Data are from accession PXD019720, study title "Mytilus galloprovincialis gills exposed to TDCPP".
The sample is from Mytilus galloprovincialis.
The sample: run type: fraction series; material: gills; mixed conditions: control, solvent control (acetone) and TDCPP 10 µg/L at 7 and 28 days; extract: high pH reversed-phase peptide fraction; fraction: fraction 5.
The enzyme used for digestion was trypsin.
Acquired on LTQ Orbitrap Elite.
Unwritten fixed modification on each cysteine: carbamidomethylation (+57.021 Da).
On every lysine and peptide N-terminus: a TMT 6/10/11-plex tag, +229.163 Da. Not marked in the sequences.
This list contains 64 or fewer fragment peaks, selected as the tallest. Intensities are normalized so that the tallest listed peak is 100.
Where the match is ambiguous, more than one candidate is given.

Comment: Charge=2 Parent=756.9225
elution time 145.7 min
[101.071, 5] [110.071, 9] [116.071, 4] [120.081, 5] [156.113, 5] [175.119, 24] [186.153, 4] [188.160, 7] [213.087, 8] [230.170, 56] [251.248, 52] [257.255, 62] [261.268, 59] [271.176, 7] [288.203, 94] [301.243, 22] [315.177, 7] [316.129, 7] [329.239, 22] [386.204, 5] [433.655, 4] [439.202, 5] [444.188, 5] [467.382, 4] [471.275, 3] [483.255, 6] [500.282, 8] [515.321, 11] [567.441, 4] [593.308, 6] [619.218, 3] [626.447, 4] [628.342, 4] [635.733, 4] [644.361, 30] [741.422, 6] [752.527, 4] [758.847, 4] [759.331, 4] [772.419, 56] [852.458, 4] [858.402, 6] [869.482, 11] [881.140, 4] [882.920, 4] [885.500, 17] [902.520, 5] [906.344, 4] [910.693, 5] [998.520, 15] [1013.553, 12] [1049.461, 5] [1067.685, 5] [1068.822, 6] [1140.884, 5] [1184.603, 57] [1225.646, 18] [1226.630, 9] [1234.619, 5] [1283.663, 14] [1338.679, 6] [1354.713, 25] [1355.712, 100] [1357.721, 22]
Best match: VWEQLQPDLR (confidence 99%)
Mods: only the fixed ones; Formula: C66[13C]4H110N17[15N]O19; Monoisotopic mass: 1511.8299 Da; Precursor mass error: +0.3 ppm; Intensity explained: 51%; Taxon: Mytilus galloprovincialis
Marked peaks: 288.203 (y2) | 1184.603 (y9) | 230.170 (intact tag) | 772.419 (b4) | 644.361 (b3) | 175.119 (y1) | 329.239 (b1) | 301.243 (a1) | 1225.646 (b8) | 885.500 (b5) | 998.520 (y8) | 1013.553 (b6) | 515.321 (b2) | 869.482 (y7) | 500.282 (y4) | 213.087 (internal PD) | 271.176 (y2-NH3) | 316.129 (internal WE) | 741.422 (y6) | 483.255 (y4-NH3) | 386.204 (y3-NH3) | 444.188 (internal WEQ) | 101.071 (imm Q) | 852.458 (y7-NH3) | 628.342 (y5)